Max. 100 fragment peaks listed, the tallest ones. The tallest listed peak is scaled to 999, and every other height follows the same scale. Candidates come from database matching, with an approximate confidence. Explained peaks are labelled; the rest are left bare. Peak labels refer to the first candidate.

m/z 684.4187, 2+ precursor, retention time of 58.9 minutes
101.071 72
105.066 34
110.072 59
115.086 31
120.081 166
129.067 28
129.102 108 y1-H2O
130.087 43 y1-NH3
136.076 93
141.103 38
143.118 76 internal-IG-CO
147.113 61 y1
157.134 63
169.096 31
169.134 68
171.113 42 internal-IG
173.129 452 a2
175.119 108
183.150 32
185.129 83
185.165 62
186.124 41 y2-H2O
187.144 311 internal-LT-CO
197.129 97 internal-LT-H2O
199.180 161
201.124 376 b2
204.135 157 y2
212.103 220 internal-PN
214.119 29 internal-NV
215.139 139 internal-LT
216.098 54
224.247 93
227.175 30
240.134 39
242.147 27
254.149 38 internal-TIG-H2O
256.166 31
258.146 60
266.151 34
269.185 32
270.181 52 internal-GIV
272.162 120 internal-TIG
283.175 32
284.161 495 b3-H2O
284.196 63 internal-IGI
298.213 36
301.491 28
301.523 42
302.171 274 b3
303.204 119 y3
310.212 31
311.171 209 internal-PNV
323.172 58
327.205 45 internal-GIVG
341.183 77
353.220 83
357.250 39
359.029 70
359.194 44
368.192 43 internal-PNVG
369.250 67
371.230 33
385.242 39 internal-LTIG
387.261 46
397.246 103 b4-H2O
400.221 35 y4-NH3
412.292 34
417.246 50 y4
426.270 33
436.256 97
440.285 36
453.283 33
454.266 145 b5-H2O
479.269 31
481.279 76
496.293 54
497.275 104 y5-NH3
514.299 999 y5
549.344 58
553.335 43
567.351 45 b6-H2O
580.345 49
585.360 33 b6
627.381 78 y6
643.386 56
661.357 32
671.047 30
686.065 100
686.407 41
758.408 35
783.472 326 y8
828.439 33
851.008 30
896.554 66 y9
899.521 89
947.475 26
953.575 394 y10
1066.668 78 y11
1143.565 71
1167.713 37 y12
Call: SLTIGIVGLPNVGK [near certain, 99%]
Backbone bonds with an ion: 11 of 13 | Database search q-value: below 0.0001 | Species: Streptomyces peucetius | Neutral mass: 1366.823 Da | Residues the ladder does not order: S1-L2, V7-G8

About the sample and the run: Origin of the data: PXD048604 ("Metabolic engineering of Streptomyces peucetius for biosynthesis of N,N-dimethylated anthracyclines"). Sample: Streptomyces peucetius subsp. caesius. Enzyme: trypsin. Instrument used: Q Exactive HF. Fragmentation used: HCD.